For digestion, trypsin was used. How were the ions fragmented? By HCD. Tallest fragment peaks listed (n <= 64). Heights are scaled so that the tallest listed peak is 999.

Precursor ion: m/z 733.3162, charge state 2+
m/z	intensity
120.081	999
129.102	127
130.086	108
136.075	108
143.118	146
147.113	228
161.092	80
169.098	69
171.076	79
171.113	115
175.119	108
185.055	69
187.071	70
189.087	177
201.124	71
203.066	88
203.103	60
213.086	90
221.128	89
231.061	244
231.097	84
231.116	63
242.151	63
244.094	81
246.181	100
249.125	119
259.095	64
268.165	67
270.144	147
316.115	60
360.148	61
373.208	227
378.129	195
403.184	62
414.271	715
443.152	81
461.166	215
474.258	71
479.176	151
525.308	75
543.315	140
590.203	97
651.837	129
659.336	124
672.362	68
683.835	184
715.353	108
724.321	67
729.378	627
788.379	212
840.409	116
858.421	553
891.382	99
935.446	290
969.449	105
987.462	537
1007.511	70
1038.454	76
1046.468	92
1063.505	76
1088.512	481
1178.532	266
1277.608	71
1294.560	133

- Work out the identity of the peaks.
  y(1) (147.113); y(2) (246.181); y(4) (414.271); y(5) (543.315); y(6) (672.362); y(7) (729.378); y(8) (858.421); y(9) (987.462); y(10) (1088.512); b(2) (231.061); b(3) (378.129); b(4) (479.176); y(1)-H2O (129.102); y(1)-NH3 (130.086); y(5)-H2O (525.308); y(8)-H2O (840.409); y(9)-H2O (969.449); b(4)-H2O (461.166); b(5)-H2O (590.203); a(2) (203.066); p-H2O^2 (724.321); int(AV-CO) (143.118); int(PA) (169.098); int(AV) (171.113); int(EG) (187.071); int(TE-CO) (203.103); int(TE-H2O) (213.086); int(FT-CO) (221.128); int(TE) (231.097); int(FT) (249.125); int(EE) (259.095); int(PAV) (268.165); int(EEG) (316.115); immonium F (120.081)

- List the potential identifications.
  1) DDFTEEGEEPAVK (0.99)

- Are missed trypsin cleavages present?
  Missed cleavages: none.

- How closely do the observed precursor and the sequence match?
  The mass error is -5.3 ppm, as the calculated m/z is 733.3201.

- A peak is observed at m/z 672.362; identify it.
  Peak at m/z 672.362, assigned y(6): the last 6 residues (EEPAVK), charge 1+.